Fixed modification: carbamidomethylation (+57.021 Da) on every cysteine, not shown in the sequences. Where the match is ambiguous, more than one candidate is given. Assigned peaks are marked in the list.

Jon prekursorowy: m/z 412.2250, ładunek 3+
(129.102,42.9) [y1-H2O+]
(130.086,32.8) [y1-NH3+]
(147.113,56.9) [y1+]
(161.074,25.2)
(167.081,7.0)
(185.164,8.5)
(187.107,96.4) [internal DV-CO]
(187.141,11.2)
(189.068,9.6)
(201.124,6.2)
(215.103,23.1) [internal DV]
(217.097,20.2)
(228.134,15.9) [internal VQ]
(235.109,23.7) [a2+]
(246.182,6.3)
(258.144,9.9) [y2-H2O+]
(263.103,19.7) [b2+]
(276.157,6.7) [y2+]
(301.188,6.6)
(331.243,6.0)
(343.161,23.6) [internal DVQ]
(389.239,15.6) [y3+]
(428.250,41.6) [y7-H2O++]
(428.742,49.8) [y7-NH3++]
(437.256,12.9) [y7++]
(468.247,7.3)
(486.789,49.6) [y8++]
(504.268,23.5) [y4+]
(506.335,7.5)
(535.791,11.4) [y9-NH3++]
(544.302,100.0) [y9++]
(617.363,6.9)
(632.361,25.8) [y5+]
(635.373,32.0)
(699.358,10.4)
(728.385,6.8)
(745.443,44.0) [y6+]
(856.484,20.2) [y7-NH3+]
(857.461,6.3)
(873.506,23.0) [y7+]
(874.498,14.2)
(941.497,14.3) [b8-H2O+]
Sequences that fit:
  FDVQLKDLEK 0.99
Molecular formula: C56H91N13O18
Calculated mass: 1233.6605 Da
Bond coverage: 9 of 9
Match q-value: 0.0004

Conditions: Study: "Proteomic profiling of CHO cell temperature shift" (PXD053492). Origin (species): Cricetulus griseus. Recorded for this sample: strain: CHO-K1 (monoclonal antibody producing); material: cells; medium: SFM-II; treatment: 37 °C (no shift). Enzymatic digestion was performed using trypsin. Fragmentation by HCD; spectra measured on Orbitrap Eclipse.